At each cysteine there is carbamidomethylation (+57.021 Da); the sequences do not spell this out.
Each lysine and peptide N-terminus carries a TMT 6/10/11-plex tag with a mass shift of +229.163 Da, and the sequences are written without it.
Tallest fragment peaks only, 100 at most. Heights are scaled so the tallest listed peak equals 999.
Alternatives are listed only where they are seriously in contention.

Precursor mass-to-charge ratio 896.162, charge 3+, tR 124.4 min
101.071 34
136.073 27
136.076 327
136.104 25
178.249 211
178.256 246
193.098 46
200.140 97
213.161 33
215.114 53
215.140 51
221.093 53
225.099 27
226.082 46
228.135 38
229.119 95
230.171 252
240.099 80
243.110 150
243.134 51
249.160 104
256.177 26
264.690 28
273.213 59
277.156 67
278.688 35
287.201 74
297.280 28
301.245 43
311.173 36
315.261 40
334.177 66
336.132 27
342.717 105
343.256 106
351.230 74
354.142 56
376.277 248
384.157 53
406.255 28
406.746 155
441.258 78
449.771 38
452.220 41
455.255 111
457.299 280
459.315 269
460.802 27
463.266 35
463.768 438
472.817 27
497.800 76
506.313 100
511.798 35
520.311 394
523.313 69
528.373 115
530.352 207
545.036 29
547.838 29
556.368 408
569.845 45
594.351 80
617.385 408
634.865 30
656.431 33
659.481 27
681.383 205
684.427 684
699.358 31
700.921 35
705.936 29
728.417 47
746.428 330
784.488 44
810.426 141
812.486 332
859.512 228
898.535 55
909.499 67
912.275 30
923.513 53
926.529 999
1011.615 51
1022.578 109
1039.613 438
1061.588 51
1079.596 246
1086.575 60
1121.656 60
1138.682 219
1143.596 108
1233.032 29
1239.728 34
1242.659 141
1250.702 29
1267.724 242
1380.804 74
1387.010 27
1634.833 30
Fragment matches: {"376.277": "y1", "523.313": "y2", "594.351": "y3", "681.383": "y4", "810.426": "y5", "923.513": "y6", "1086.575": "y7", "1143.596": "y8", "343.256": "b1", "457.299": "b2", "556.368": "b3", "684.427": "b4", "812.486": "b5", "926.529": "b6", "1039.613": "b7", "1138.682": "b8", "1267.724": "b9", "1380.804": "b10", "459.315": "y2-64", "530.352": "y3-64", "617.385": "y4-64", "746.428": "y5-64", "859.512": "y6-64", "1079.596": "y8-64", "1242.659": "y9-64", "909.499": "b6-17", "1022.578": "b7-17", "1121.656": "b8-17", "1250.702": "b9-17", "315.261": "a1", "528.373": "a3", "656.431": "a4", "784.488": "a5", "898.535": "a6", "1011.615": "a7", "1239.728": "a9", "193.098": "internal YG-28", "200.140": "internal VQ-28", "213.161": "internal IV", "215.114": "internal QN-28", "215.140": "internal EL-28", "221.093": "internal YG", "228.135": "internal VQ", "229.119": "internal VE", "243.110": "internal QN", "243.134": "internal EL", "249.160": "internal LY-28", "277.156": "internal LY", "334.177": "internal LYG", "384.157": "internal YGY", "101.071": "Q immonium", "136.076": "Y immonium", "230.171": "whole tag"}
Match: INVQQNIVELYGYLESAM[Oxidation]K, probability 99%
Mods: oxidation on M18; Elemental formula: C115[13C]8H198N26[15N]2O36S; Cleavages seen: 18 of 18; Taxon: Desulfitobacterium hafniense; Order taken from the database: none

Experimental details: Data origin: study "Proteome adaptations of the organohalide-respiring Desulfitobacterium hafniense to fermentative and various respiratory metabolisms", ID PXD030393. Organism: Desulfitobacterium hafniense DCB-2. Enzymatic digestion was performed using trypsin. The mass spectrometer used was Orbitrap Fusion Lumos, with HCD as the fragmentation method.